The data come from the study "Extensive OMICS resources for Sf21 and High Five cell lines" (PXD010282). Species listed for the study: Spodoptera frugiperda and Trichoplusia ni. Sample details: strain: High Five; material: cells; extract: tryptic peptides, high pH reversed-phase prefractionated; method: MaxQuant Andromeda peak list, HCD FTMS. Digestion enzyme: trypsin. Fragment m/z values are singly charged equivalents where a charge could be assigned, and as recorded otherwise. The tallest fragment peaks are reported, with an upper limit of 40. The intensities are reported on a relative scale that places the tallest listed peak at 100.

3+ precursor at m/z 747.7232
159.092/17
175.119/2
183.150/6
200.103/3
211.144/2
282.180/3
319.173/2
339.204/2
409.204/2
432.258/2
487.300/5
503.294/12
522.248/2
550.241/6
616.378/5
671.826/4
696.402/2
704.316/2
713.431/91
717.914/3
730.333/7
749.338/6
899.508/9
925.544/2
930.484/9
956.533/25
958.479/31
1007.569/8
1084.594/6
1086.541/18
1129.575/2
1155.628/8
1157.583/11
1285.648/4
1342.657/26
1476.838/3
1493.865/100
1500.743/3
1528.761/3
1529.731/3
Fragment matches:
* 175.119 = y1
* 319.173 = y3
* 432.258 = y4
* 503.294 = y5
* 616.378 = y6
* 713.431 = y7
* 899.508 = y8
* 956.533 = y9
* 1084.594 = y10
* 1155.628 = y11
* 550.241 = b5
* 958.479 = b9
* 1086.541 = b10
* 1157.583 = b11
* 1285.648 = b12
* 1342.657 = b13
* 671.826 = b13++
* 696.402 = y7-NH3
* 730.333 = b7-H2O
* 522.248 = a5
* 930.484 = a9
* 1129.575 = a11
* 183.150 = int. PI-CO
* 200.103 = int. QA
* 211.144 = int. PI
* 282.180 = int. PIA
* 339.204 = int. PIQ
* 159.092 = Imm-W
Potential peptides:
1. [Gln->pyro-Glu]-QGFPHPTPIQAQGWPIALSGR (99%)
Mods: cyclisation to pyroglutamate on the N-terminus; Calculated mass: 2240.1491 Da; Bonds covered: 12 of 20; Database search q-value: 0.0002; Order not fixed by the main ion series: Q1-H5, P6-I9, S19-G20